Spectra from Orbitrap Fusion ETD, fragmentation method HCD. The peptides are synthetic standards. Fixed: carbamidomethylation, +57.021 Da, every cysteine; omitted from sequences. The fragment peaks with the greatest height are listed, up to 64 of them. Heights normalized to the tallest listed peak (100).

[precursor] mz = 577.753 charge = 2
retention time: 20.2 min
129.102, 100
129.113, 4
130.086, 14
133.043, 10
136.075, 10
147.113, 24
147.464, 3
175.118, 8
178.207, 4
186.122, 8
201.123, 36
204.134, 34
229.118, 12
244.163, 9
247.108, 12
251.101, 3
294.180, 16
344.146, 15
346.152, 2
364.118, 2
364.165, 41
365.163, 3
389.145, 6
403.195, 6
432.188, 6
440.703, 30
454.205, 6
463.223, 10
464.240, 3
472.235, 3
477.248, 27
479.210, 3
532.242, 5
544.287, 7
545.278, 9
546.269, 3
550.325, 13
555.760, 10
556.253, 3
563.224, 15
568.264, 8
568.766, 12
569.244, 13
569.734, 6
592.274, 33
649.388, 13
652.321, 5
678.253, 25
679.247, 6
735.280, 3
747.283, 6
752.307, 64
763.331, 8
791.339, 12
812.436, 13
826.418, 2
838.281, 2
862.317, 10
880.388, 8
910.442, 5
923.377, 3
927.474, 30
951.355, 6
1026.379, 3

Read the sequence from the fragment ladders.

Taking the precursor at m/z 577.753 with its charge of 2+, we get a neutral mass of 1153.491 Da.

The y-ion series, read from the C-terminus, with a start of 19.018 (water plus a proton):
y1 147.113: +128.095 = K
y2 204.134: +57.021 = G
y3 364.165: +160.031 = C(+57.02)
y4 477.248: +113.083 = L/I
y5 592.274: +115.026 = D
y6 752.307: +160.033 = C(+57.02)
y7 880.388: +128.081 = K
Step from the last y ion to MH+: 274.11 = possibly H + H

b ions read from the N-terminal end; the starting point is a proton (1.007):
b? 403.195: +402.188 = a gap that this step does not resolve
b? 563.224: +160.029 = C(+57.02)
b? 678.253: +115.029 = D
b? 791.339: +113.086 = L/I
b? 951.355: +160.016 = C(+57.02)
Difference between MH+ less water and the last b ion: 185.13 = a gap that could be G + K

These singly charged ions give only part of the sequence: {274.11}KCDLCGK. L stands for leucine or isoleucine, which have the same mass.

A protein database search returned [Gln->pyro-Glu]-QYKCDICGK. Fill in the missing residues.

Gap 274.11 -> [Gln->pyro-Glu]-QY (274.095)
Peptide mass: 1153.490 Da (calculated).

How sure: 99%
Peak assignments: 129.102 is y1-18; 752.307 is y6; 364.165 is y3; 201.123 is internal DI-28; 204.134 is y2; 592.274 is y5; 440.703 is y7^2; 477.248 is y4; 678.253 is b5; 147.113 is y1; 563.224 is b4; 130.086 is y1-17; 569.244 is p-17^2; 791.339 is b6; 229.118 is internal DI; 247.108 is a2; 136.075 is imm. Y; 133.043 is imm. C(cam); 880.388 is y7; 763.331 is a6; 186.122 is y2-18; 432.188 is y7-17^2; 403.195 is b3; 389.145 is internal CDI; 951.355 is b7; 679.247 is b5+i; 365.163 is y3+i; 735.280 is y6-17; 923.377 is a7; 346.152 is y3-18